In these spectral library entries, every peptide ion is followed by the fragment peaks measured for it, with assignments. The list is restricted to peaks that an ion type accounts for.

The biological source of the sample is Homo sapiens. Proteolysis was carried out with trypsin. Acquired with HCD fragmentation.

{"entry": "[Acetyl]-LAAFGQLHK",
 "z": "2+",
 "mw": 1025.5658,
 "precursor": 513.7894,
 "peak_mz": [101.071, 110.071, 120.081, 128.107, 129.102, 130.086, 143.081, 147.113, 199.144, 200.150, 209.128, 227.139, 251.150, 266.162, 284.172, 298.176, 333.157, 365.205, 397.256, 404.194, 436.240, 582.336, 729.404, 743.407, 783.417, 800.440, 871.479],
 "relInt": [3, 15, 16, 100, 14, 7, 5, 14, 66, 3, 17, 63, 5, 6, 29, 27, 3, 8, 7, 4, 8, 32, 43, 3, 3, 74, 42],
 "annotation": ["immonium Q", "immonium H", "immonium F", "a1", "y1-H2O", "y1-NH3", "AA internal", "y1", "a2", "a2 iso1", "b2-H2O", "b2", "LH internal", "y2-H2O", "y2", "b3", "FGQ internal", "y6++", "y3", "AFGQ internal", "y8++", "y5", "y6", "b7", "y7-NH3", "y7", "y8"]}
Assignment confidence: secure

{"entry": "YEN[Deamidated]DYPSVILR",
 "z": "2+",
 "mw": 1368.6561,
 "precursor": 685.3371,
 "peak_mz": [102.056, 136.076, 175.119, 199.180, 227.176, 231.060, 265.118, 293.113, 342.092, 342.724, 360.104, 401.285, 523.168, 587.390, 847.503, 962.536, 1077.560, 1206.611],
 "relInt": [10, 100, 24, 6, 4, 4, 65, 27, 8, 5, 4, 6, 6, 8, 35, 9, 58, 8],
 "annotation": ["immonium E", "immonium Y", "y1", "IL-CO internal", "IL internal", "N[Deamidated]D internal", "a2", "b2", "EN[Deamidated]D-H2O internal", "y6++", "EN[Deamidated]D internal", "y3", "b4", "y5", "y7", "y8", "y9", "y10"]}
Assignment confidence: secure

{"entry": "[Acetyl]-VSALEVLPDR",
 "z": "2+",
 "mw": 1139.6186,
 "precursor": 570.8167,
 "peak_mz": [114.092, 142.086, 159.076, 175.119, 211.108, 213.087, 215.139, 229.118, 243.134, 272.161, 282.145, 300.155, 370.172, 387.199, 401.202, 413.239, 500.283, 542.285, 599.352, 710.382, 728.393, 841.475, 912.505, 999.542],
 "relInt": [4, 6, 5, 32, 37, 3, 5, 18, 12, 10, 68, 58, 13, 68, 12, 33, 63, 23, 67, 13, 100, 50, 4, 18],
 "annotation": ["a1", "b1", "SA internal", "y1", "b2-H2O", "PD internal", "LE-CO internal", "b2", "LE internal", "a3", "b3-H2O", "b3", "y3-NH3", "y3", "SALE internal", "b4", "y4", "b5", "y5", "y6-H2O", "y6", "y7", "y8", "y9"]}
Assignment confidence: secure

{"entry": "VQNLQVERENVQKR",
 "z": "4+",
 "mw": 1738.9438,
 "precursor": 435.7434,
 "peak_mz": [101.071, 102.055, 112.087, 175.119, 200.139, 211.107, 228.134, 242.149, 243.108, 303.214, 341.218, 356.192, 431.273, 465.267, 520.783, 529.788, 570.811, 579.323, 634.347, 634.838, 643.350, 699.892, 756.917, 757.417],
 "relInt": [26, 8, 7, 46, 48, 16, 32, 8, 7, 8, 30, 8, 12, 16, 10, 33, 13, 96, 10, 47, 100, 28, 10, 10],
 "annotation": ["immonium Q", "immonium E", "immonium R-NH3", "y1", "a2", "b2-NH3", "b2", "LQ internal", "QN internal", "y2", "LQV internal", "QNL internal", "y3", "y7++", "y8-H2O++", "y8++", "y9-NH3++", "y9++", "y10-H2O++", "y10-NH3++", "y10++", "y11++", "y12++", "y12++ iso1"]}
Assignment confidence: secure